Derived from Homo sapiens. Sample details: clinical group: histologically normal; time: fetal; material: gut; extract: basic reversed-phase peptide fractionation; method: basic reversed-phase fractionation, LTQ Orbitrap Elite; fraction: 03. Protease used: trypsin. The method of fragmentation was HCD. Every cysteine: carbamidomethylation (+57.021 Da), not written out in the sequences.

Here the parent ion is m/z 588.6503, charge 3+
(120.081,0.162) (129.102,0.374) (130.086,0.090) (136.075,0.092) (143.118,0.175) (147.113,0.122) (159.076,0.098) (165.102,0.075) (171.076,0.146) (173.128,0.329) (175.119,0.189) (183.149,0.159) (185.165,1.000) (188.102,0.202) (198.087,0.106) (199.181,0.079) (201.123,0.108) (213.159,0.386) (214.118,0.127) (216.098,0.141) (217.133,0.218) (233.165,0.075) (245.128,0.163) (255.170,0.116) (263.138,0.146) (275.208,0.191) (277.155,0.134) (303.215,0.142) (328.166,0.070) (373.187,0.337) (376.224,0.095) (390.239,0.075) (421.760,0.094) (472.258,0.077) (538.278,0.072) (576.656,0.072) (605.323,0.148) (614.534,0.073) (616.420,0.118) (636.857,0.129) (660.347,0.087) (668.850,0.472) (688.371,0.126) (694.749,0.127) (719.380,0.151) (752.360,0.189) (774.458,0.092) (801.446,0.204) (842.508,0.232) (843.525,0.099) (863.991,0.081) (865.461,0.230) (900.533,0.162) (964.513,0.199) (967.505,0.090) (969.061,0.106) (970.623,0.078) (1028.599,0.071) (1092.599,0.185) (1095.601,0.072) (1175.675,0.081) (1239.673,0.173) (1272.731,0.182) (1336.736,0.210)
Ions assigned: y(1) (147.113), y(2) (275.208), y(5) (605.323), y(6) (752.360), y(8) (964.513), y(11)²⁺ (668.850), y(12)²⁺ (719.380), b(2) (213.159), y(1)-H2O (129.102), y(1)-NH3 (130.086), y(7)-CH4SO (801.446), y(9)-NH3²⁺ (538.278), a(2) (185.165), internal PFQ (373.187), internal PFQV (472.258), immonium F (120.081)
Interpretation: IVNTPFQVLM[Oxidation]NSEKK
Conf.: secure
Lower-ranked matches: none close
Chemical formula: C78H130N20O24S
Monoisotopic mass: 1762.9288 Da
Mass error: +0.2 ppm
Intensity explained: 40%
Protein's organism: Homo sapiens
Observed mass: 1762.929 Da
Residues whose order the peaks leave open: I1-V2, P5-Q7, V8-L9, N11-E13